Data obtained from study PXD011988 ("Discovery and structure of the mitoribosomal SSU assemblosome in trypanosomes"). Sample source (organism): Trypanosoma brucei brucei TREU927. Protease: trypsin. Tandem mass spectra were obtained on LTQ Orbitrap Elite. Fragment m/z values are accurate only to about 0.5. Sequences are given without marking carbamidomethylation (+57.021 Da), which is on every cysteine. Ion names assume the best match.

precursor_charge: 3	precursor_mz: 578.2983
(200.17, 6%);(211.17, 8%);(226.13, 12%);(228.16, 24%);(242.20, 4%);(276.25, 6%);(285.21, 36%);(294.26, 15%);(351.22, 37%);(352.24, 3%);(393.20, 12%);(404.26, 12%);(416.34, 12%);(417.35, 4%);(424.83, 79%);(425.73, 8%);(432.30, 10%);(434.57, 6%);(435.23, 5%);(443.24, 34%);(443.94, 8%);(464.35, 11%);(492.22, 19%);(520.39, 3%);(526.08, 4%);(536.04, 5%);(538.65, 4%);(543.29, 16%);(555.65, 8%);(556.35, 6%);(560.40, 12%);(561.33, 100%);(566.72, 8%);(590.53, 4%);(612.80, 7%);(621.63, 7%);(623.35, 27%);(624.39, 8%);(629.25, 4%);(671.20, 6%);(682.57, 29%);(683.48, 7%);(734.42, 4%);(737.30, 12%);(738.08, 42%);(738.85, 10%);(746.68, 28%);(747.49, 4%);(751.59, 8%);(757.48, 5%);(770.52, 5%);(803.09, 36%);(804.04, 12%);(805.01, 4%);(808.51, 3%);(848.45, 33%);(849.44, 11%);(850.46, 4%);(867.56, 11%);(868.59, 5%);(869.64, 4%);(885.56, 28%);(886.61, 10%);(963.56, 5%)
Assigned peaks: 242.20: b2, 393.20: y3, 424.83: y7^2, 443.24: b8^2, 492.22: y4, 555.65: b10^2, 623.35: y5, 682.57: y12^2, 734.42: y6-NH3, 746.68: y13^2, 770.52: b7, 803.09: y14^2, 848.45: y7, 849.44: y7 isotope, 885.56: b8, 886.61: b8 isotope, 963.56: y8
Leading candidate: KIQGQSKDPQMVMSR [high]
PTMs: none
Chemical formula: C71H125N23O23S2
Matched intensity: 41%
From protein: Uncharacterized protein (Tb04.3I12.370, Q583E9)
Species: Trypanosoma brucei
Measured neutral mass: 1731.873 Da